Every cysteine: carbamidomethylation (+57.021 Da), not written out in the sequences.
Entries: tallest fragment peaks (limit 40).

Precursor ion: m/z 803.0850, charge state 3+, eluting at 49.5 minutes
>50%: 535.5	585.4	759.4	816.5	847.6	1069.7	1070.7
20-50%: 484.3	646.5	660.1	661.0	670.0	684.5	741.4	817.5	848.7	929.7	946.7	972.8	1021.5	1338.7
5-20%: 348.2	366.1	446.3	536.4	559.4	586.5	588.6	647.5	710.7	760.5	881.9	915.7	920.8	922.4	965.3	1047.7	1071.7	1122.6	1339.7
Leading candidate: YDSLASDGKHTYPGVGISLGLTR [high]
Calculated monoisotopic mass: 2406.2179 Da; Error: +6.3 ppm; Bond coverage: 13 of 22; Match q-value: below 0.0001; Measured neutral mass: 2406.233 Da; Stretches of unproven order: S6-T11, P13-G14, G20-R23
Assigned peaks:
348.2: b3-H2O
366.1: b3
446.3: y4
535.5: y11++
559.4: y5
588.6: b11++
646.5: y6
647.5: y6 13C
670.0: b12++
710.7: y21+++
759.4: y7
760.5: y7 13C
816.5: y8
817.5: y8 13C
881.9: b17++
915.7: y9
920.8: y18-H2O++
929.7: y18++
965.3: y19++
972.8: y10 or b19-H2O++
1021.5: y20++
1069.7: y11
1070.7: y11 13C
1122.6: y22++
1338.7: b12
1339.7: b12 13C

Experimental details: Sample species: Cutibacterium granulosum DSM 20700. The digest was prepared with trypsin. Spectra from Orbitrap Fusion Lumos, fragmentation method CID. The fragment scans are low resolution (about ±0.5 m/z).